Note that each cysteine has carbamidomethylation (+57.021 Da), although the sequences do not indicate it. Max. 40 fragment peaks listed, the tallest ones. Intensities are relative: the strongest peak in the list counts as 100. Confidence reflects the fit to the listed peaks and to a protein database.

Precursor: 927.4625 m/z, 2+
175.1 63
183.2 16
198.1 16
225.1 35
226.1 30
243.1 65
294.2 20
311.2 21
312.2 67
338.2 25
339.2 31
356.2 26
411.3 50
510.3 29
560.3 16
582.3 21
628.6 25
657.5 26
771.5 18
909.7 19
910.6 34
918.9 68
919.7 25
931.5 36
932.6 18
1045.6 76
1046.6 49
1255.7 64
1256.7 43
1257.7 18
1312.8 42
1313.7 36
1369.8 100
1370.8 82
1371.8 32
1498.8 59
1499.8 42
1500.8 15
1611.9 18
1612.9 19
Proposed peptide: QNLEGGPINCNFVVHR
Assignment confidence: 99%
Cleavages seen: 13 of 15
Protein match: C2 domain-containing protein (Tb07.28B13.500, Q57WH0)
Residues: 271-286
Organism: Trypanosoma brucei
What each peak is:
175.1 y1
225.1 b2-H2O
243.1 b2
294.2 y2-H2O
312.2 y2
338.2 b3-H2O
339.2 b3-NH3
356.2 b3
411.3 y3
510.3 y4
582.3 b6-NH3
628.6 y10^2
657.5 y5
771.5 y6
918.9 precursor-H2O^2
931.5 y7
932.6 y7 iso1
1045.6 y8
1046.6 y8 iso1
1255.7 y10
1256.7 y10 iso1
1312.8 y11
1313.7 y11 iso1
1369.8 y12
1370.8 y12 iso1
1498.8 y13
1499.8 y13 iso1
1611.9 y14
1612.9 y14 iso1

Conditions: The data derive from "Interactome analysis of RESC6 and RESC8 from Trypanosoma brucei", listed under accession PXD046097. The specimen is from Trypanosoma brucei. Conditions of this sample: strain: procyclic form 29-13; material: mitochondrial extract; extract: streptavidin pulldown of biotinylated proteins; genotype: RESC8-TurboID, RESC14 RNAi. Peptides were generated by digestion with trypsin. Instrument: Orbitrap Fusion Lumos; fragmentation: HCD. Fragments were measured at unit resolution, so match them within 0.5 m/z.